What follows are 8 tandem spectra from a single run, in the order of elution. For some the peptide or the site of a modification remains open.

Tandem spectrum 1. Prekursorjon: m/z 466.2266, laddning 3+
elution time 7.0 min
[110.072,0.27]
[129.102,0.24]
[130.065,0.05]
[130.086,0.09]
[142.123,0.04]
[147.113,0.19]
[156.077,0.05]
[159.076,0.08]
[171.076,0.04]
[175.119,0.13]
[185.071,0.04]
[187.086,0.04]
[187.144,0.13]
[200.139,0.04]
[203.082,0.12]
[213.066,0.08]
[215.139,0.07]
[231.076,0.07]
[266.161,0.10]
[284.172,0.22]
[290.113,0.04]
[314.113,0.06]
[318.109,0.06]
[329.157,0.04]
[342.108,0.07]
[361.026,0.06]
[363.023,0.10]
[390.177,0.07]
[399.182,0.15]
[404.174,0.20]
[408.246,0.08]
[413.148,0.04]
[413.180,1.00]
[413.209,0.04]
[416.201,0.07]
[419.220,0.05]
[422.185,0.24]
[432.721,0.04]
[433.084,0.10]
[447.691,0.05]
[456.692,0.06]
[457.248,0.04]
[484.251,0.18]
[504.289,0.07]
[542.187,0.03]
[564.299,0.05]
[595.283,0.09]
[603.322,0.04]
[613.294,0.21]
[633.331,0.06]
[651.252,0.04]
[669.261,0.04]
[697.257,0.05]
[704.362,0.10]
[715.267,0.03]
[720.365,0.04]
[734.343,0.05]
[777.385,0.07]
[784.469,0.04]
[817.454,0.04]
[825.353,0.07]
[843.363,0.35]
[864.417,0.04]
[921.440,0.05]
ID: LTSSSGSGSESK(+114.04)R
Confidence: strong
Error: -0.7 ppm | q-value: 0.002
Peak identities:
175.119 → y1+
187.144 → a2+
215.139 → b2+
504.289 → y3+
633.331 → y4+
720.365 → y5+
777.385 → y6+
864.417 → y7+
921.440 → y8+

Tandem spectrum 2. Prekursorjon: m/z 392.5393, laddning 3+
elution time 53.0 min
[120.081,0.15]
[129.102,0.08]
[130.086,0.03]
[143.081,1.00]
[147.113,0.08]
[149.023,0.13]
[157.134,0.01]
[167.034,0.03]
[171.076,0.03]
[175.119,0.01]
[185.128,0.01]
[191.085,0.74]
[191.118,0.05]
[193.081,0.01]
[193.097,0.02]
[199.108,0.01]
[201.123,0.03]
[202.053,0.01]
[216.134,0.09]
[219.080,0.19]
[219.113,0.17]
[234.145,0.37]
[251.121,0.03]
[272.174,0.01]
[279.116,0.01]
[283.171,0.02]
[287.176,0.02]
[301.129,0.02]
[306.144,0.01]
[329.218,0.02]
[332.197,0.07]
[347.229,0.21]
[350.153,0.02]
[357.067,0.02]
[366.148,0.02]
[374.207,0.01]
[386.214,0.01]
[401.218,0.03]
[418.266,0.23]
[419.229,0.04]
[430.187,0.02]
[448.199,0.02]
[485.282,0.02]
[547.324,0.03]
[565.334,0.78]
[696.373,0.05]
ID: HYFIEVNPR at M+1
Confidence: weak
Peak identities:
120.081 → imm. F
175.119 → y1+
272.174 → y2+
301.129 → b2+
386.214 → y3+
430.187 → b3-H2O+
448.199 → b3+
485.282 → y4+

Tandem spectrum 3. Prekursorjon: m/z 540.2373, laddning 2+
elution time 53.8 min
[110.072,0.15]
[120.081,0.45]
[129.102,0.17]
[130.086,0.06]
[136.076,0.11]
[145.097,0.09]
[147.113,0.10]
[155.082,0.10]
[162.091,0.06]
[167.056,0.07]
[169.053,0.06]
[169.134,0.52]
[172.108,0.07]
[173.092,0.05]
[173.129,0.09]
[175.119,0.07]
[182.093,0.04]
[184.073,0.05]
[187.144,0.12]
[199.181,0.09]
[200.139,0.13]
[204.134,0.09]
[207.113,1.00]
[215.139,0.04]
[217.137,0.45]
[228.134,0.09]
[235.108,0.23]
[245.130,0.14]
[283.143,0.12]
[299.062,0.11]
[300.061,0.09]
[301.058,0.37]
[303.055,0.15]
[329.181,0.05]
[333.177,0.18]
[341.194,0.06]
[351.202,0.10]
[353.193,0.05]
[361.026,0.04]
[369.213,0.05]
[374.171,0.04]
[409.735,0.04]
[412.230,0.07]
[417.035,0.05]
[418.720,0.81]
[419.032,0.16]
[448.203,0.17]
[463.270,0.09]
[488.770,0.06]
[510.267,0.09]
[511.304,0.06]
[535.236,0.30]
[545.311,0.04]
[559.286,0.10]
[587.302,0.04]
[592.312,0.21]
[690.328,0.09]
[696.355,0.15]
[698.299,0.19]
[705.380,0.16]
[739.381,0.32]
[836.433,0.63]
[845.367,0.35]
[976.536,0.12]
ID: SFFYSN(+0.98)GEK
Confidence: very strong
Error: -0.6 ppm | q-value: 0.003
Peak identities:
120.081 → imm. F
129.102 → y1-H2O+
130.086 → y1-NH3+
136.076 → imm. Y
147.113 → y1+
207.113 → a2+
235.108 → b2+
333.177 → y3+
448.203 → y4+
535.236 → y5+
698.299 → y6+
845.367 → y7+

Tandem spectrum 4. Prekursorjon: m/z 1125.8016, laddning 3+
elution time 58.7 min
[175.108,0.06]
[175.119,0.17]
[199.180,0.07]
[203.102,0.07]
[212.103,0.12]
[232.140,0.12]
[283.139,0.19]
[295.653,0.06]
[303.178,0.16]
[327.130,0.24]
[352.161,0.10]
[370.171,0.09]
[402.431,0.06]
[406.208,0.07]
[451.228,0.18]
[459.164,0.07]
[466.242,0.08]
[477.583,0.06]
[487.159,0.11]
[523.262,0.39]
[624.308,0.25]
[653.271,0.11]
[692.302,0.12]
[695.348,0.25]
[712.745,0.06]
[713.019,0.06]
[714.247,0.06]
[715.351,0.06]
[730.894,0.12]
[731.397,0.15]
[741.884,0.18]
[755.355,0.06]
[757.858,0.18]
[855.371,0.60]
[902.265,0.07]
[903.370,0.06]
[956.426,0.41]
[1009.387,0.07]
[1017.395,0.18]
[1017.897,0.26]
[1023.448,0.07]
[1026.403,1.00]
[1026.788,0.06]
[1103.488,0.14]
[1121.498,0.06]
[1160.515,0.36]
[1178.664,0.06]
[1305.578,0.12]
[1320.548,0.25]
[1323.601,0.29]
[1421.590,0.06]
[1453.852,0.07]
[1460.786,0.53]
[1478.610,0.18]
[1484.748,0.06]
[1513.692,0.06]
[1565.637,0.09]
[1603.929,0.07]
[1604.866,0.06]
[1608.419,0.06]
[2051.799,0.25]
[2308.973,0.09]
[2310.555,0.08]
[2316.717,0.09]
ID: TTSC(+57.02)K(+114.04)YPANSVPNDC(+57.02)SGTC(+57.02)GFTC(+57.02)ATGYQR at M+1
Confidence: very strong
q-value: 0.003
Peak identities:
175.108 → a2+
175.119 → y1+
203.102 → b2+
212.103 → internal PN
283.139 → internal PAN
303.178 → y2+
327.130 → internal PND
370.171 → internal PANS
406.208 → internal K(+114.04)Y
466.242 → y3+
487.159 → internal PNDC(+57.02)
523.262 → y4+
624.308 → y5+
653.271 → internal SC(+57.02)K(+114.04)Y
692.302 → b5+
695.348 → y6+
855.371 → b6+
956.426 → y8+
1017.395 → y18-H2O++
1017.897 → y18-NH3++
1023.448 → b8+
1026.403 → y18++
1103.488 → y9+
1160.515 → y10+
1305.578 → b11-H2O+
1320.548 → y11+
1323.601 → b11+
1421.590 → y12+
1478.610 → y13+
1565.637 → y14+
2051.799 → y18+

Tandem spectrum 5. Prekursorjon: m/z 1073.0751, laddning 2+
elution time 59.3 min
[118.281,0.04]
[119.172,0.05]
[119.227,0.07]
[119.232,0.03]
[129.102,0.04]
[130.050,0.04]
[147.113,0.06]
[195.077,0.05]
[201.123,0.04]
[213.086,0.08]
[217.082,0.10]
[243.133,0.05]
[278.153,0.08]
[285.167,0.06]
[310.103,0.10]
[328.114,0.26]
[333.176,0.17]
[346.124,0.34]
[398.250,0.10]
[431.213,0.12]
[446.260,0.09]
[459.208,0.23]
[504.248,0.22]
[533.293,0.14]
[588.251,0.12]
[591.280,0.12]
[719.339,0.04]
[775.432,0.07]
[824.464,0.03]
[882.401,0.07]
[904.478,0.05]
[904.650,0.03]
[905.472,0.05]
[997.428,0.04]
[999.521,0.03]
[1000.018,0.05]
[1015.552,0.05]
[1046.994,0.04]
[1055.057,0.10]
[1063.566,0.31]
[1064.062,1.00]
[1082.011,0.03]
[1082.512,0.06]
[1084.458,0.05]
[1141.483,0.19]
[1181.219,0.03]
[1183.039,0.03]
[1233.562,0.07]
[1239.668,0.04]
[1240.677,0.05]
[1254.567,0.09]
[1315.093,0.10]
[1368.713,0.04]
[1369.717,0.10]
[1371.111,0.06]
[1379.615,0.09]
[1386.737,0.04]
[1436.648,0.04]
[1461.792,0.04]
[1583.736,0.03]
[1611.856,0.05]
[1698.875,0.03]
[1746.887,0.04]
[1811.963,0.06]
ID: QRIPLSENSTIEK(+114.04)SLGEK at M+2
Confidence: very strong
Peak identities:
129.102 → y1-H2O+
147.113 → y1+
285.167 → b2+
333.176 → y3+
398.250 → b3+
446.260 → y4+
533.293 → y5+
775.432 → y6+
824.464 → b7+
904.478 → y7+
999.521 → y17-NH3++
1000.018 → y17-NH3++ 13C
1063.566 → prec-NH3++
1064.062 → prec-NH3++ 13C
1239.668 → b11+
1240.677 → b11+ 13C
1368.713 → b12+
1369.717 → b12+ 13C

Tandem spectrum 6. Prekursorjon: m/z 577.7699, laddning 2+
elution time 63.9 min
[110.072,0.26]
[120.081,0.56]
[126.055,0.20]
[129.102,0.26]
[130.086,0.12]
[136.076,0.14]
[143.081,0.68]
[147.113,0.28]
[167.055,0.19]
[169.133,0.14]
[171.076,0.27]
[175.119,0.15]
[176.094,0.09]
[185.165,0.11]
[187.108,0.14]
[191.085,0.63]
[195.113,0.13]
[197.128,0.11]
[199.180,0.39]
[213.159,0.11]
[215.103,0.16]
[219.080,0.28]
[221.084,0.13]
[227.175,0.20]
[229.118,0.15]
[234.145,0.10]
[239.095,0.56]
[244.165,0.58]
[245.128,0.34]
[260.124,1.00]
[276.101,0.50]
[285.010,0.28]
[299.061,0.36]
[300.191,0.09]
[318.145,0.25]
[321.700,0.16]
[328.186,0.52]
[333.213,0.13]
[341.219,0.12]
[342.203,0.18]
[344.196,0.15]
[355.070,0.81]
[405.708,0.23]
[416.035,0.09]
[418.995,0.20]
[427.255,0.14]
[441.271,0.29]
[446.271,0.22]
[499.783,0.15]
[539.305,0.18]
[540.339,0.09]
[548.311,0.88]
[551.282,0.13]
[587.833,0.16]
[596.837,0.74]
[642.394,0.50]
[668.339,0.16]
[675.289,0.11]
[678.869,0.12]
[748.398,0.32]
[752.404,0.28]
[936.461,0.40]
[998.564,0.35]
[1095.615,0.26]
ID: SMGMGSFGGVPK
Confidence: moderate
Peak identities:
120.081 → imm. F
129.102 → y1-H2O+
130.086 → y1-NH3+
147.113 → y1+
191.085 → a2+
219.080 → b2+
244.165 → y2+
276.101 → b3+
748.398 → y8+
936.461 → y10+

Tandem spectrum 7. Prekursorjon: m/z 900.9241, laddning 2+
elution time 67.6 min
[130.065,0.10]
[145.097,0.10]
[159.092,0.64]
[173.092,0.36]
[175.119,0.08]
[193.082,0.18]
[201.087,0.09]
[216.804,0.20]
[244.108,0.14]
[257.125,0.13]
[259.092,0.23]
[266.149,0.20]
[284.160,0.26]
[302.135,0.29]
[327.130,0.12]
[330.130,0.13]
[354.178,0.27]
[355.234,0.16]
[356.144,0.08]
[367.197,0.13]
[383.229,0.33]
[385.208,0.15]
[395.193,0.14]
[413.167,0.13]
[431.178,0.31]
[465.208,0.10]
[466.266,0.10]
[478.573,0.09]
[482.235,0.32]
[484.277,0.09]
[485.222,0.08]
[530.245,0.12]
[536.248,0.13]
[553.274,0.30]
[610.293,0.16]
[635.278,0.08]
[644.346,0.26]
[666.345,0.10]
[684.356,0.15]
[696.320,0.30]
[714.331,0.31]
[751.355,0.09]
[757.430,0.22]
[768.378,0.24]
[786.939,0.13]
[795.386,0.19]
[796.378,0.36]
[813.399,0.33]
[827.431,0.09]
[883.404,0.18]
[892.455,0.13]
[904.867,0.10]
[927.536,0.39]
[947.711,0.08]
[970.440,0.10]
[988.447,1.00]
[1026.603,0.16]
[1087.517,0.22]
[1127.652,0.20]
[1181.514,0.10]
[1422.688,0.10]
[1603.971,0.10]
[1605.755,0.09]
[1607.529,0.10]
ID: TAEEPSVVPAGQQAGWSS
Confidence: strong
Error: +0.6 ppm | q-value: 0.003
Peak identities:
145.097 → a2+
159.092 → imm. W
173.092 → b2+
193.082 → y2+
257.125 → internal AGQ
266.149 → internal PSV-H2O
284.160 → internal PSV
302.135 → b3+
330.130 → internal AEE
354.178 → internal PAGQ
356.144 → internal EEP
383.229 → internal PSVV
413.167 → b4-H2O+
431.178 → b4+
482.235 → internal PAGQQ
553.274 → internal PAGQQA
635.278 → y6+
696.320 → b7-H2O+
714.331 → b7+
795.386 → b8-H2O+
813.399 → b8+
970.440 → y10-H2O+
988.447 → y10+
1087.517 → y11+
1422.688 → b15+

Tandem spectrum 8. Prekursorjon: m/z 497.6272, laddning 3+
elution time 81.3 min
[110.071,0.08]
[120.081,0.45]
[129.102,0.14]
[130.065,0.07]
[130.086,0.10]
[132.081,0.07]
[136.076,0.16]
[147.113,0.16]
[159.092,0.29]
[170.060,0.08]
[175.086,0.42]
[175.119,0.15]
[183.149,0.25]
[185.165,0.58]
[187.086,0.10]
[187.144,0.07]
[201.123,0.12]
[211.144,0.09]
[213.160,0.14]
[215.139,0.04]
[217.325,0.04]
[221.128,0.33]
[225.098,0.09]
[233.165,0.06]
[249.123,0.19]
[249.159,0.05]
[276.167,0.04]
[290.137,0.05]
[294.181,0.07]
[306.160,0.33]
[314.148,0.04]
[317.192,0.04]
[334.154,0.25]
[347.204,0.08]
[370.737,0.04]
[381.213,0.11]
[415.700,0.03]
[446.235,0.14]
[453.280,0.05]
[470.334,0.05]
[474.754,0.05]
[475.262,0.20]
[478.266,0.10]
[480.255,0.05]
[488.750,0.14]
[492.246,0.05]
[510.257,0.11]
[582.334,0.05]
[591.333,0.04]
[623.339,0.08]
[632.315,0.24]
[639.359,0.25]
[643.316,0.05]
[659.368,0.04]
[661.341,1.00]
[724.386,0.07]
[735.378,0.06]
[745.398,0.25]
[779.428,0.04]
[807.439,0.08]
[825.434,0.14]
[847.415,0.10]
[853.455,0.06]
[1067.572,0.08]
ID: LVPLK(+114.04)TTLESFK at M+1
Confidence: very strong
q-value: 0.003
Peak identities:
120.081 → imm. F
129.102 → y1-H2O+
130.086 → y1-NH3+
147.113 → y1+
185.165 → a2+
213.160 → b2+
294.181 → y2+
381.213 → y3+
453.280 → internal PLK(+114.04)
492.246 → y4-H2O+
510.257 → y4+
623.339 → y5+
639.359 → y10++
724.386 → y6+
825.434 → y7+
1067.572 → y8+

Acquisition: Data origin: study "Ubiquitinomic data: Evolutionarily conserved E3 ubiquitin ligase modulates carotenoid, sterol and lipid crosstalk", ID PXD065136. organism=Phaffia rhodozyma. Recorded for this sample: strain: CBS 6938; genotype: wild type; material: cells; time: 12 h culture; extract: K-ε-GG ubiquitin remnant peptide enrichment. The digestion used trypsin. Precursors were fragmented using HCD; instrument: Q Exactive HF-X.